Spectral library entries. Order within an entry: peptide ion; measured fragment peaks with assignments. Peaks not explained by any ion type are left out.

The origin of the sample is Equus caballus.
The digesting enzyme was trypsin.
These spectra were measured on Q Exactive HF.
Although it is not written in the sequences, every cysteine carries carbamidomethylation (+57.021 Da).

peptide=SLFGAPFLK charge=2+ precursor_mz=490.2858
173.1289=100 [a2]
201.1236=7 [b2]
205.0976=4 [internal-FG]
217.1338=21 [internal-PF-CO]
245.1287=21 [internal-PF]
260.1974=14 [y2]
358.2128=4 [internal-PFL]
407.2675=4 [y3]
504.3190=24 [y4]
632.3776=15 [y6]
779.4449=12 [y7]
Match probability: 0.99